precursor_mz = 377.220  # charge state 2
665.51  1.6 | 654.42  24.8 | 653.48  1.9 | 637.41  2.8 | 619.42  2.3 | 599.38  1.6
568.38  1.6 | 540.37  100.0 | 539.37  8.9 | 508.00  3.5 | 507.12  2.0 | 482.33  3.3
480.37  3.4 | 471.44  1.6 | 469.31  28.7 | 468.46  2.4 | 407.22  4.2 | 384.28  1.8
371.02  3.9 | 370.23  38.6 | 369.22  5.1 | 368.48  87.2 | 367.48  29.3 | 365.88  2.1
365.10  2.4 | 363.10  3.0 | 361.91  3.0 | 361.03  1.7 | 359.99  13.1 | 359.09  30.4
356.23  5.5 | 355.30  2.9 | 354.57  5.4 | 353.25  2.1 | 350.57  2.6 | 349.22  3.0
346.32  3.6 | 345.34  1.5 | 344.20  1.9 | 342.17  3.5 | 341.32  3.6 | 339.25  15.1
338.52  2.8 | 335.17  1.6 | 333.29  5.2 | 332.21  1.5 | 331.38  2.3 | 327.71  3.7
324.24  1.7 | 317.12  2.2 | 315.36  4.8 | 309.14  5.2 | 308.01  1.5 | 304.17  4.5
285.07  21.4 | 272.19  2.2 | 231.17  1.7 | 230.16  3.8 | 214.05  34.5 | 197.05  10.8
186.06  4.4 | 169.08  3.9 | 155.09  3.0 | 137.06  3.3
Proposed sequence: VNAVSQK[Label:13C(6)15N(2)]
ID confidence: 99%
Close rivals: none close
Modified residues: a heavy SILAC label on K7
Calculated monoisotopic mass: 752.4272 Da
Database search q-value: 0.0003
Precursor neutral mass: 752.425 Da
Order not fixed by the main ion series: S5-Q6
Labelled peaks:
- 155.09: y1
- 186.06: a2
- 197.05: b2-NH3
- 214.05: b2
- 285.07: b3
- 353.25: y3-NH3
- 356.23: a4
- 368.48: p-H2O++
- 370.23: y3
- 384.28: b4
- 469.31: y4
- 540.37: y5
- 599.38: b6
- 637.41: y6-NH3
- 654.42: y6

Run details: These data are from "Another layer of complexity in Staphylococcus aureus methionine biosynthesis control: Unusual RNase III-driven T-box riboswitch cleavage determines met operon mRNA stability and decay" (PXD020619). The origin of the sample is Staphylococcus aureus subsp. aureus str. Newman. enzyme=trypsin. Ions fragmented via CID. Fragment m/z values are accurate only to about 0.5.